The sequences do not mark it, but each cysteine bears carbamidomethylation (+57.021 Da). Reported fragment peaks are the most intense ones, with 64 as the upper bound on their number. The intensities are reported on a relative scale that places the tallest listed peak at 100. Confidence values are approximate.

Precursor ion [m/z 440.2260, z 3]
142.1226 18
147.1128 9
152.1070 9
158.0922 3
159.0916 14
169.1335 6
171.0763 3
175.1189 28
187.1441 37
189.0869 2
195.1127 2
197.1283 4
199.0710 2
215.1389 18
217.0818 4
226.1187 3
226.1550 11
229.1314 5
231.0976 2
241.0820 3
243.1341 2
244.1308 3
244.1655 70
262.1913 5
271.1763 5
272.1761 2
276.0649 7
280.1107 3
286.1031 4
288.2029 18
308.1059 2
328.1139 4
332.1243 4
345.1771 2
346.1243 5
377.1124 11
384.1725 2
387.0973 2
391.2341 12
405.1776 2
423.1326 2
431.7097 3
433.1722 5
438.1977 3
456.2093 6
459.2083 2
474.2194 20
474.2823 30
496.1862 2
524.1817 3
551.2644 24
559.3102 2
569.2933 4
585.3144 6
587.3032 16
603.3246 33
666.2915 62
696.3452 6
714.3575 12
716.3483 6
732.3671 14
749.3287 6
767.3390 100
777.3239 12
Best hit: KN(deam)TELEEWLR (prob. 98%)
Mods: deamidation on N2 | Formula: C58H91N15O20 | Monoisotopic mass: 1317.6565 Da | Precursor mass error: -0.2 ppm | Share of listed intensity explained: 33% | Cleavages seen: 8 of 9 | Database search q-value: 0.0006 | From protein: Nibrin (NBN, O60934) | Protein positions: 715-724 | Taxon: Homo sapiens | Observed mass: 1317.656 Da | Stretches of unproven order: K1-N2
Peaks accounted for: {"y1": 175.1189, "y2": 288.2029, "y3": 474.2823, "y4": 603.3246, "y5": 732.3671, "b2": 244.1308, "b3": 345.1771, "b4": 474.2194, "b5": 587.3032, "b6": 716.3483, "y1-NH3": 158.0922, "y2-NH3": 271.1763, "y3-NH3++": 229.1314, "y4-H2O": 585.3144, "y5-H2O": 714.3575, "b2-H2O": 226.1187, "b4-H2O": 456.2093, "b5-H2O": 569.2933, "a5": 559.3102, "int. N(deam)TE-H2O": 328.1139, "int. N(deam)TE": 346.1243, "int. N(deam)TEL": 459.2083, "W immonium": 159.0916}

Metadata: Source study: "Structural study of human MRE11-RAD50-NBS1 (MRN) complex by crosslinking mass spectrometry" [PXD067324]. This sample is of Homo sapiens origin. Conditions of this sample: material: purified recombinant MRN complex with ATM and DNA; strain: Expi293F (expression host); treatment: BS3 crosslinking with 80 bp dsDNA, ATP and ATM; extract: in-gel trypsin digest. Digest: trypsin. These spectra were measured on Orbitrap Exploris 480. The peak lists were processed by MaxQuant, which moves fragments of known charge to their 1+ m/z.